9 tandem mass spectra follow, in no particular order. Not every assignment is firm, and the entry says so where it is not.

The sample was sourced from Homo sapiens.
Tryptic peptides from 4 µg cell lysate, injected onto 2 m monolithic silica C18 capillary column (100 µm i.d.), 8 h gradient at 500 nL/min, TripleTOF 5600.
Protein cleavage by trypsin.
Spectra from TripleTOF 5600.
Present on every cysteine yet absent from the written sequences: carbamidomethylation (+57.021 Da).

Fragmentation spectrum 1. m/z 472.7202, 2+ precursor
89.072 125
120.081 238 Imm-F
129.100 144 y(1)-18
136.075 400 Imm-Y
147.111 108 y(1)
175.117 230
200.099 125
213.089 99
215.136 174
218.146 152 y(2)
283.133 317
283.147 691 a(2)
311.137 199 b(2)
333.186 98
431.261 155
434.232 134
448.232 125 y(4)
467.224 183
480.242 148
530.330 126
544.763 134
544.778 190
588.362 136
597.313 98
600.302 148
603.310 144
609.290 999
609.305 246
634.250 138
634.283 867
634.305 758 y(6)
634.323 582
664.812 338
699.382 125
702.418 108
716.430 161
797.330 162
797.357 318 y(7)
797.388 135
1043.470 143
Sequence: FYGETEAK [0.80]; or another sequence or form [0.20]

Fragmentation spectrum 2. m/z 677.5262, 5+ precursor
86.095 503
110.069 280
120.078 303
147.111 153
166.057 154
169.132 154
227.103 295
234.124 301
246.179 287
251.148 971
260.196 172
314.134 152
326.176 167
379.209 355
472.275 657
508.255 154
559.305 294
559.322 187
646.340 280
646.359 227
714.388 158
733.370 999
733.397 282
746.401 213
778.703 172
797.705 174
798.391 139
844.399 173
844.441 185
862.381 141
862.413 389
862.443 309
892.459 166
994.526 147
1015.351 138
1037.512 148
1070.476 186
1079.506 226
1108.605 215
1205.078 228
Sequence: no peptide assigned

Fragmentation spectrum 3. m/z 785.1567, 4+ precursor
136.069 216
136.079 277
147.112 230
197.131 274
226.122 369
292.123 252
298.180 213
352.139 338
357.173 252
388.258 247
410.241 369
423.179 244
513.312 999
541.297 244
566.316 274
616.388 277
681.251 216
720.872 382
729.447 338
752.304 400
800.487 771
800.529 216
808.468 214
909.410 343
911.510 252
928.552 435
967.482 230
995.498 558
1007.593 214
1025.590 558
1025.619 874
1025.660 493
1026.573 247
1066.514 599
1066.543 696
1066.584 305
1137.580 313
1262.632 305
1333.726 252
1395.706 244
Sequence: no reliable match

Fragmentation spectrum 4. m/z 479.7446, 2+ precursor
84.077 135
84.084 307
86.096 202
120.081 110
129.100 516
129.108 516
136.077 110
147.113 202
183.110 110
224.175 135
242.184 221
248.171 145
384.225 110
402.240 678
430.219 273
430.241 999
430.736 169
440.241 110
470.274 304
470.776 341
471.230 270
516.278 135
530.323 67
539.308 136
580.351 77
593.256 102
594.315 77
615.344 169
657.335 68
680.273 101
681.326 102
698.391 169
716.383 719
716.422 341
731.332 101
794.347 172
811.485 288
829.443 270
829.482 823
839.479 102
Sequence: none found

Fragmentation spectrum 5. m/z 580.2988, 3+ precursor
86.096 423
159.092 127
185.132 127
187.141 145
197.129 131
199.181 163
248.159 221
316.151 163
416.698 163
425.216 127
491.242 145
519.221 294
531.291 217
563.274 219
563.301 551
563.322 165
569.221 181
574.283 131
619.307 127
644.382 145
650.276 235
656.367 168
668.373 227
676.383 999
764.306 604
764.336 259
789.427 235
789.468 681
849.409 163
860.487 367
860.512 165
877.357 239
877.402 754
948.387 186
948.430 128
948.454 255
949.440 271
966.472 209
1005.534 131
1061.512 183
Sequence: unknown

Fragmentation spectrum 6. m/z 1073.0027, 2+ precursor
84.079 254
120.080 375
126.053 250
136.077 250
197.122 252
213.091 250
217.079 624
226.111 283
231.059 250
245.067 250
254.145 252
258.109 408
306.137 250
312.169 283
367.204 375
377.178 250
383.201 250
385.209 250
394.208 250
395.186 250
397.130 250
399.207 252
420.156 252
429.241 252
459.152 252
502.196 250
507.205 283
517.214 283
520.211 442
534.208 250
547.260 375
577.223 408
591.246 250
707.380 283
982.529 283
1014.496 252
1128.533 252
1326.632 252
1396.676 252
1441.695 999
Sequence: no peptide assigned

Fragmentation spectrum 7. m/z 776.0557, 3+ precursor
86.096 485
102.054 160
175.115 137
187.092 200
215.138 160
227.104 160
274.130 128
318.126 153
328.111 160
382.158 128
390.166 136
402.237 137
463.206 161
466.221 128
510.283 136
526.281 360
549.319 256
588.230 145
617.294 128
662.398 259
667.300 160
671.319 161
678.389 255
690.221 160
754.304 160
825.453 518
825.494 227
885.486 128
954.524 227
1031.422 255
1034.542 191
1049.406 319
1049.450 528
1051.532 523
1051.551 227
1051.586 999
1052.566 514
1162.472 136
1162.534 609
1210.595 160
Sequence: no reliable match

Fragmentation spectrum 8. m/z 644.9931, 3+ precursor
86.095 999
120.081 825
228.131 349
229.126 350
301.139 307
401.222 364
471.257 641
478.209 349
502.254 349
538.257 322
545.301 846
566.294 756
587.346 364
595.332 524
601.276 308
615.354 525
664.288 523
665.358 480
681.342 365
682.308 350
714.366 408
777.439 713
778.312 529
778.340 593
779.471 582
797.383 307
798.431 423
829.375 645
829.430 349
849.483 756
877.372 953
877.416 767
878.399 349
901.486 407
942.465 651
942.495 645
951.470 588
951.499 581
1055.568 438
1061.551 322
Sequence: no reliable match

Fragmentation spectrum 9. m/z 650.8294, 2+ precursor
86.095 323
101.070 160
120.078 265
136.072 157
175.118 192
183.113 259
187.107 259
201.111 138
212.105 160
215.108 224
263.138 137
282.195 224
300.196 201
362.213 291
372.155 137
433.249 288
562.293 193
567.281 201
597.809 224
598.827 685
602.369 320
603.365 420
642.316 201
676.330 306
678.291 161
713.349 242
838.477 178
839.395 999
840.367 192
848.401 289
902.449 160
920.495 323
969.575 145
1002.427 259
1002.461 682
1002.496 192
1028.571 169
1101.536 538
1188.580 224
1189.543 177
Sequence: unassigned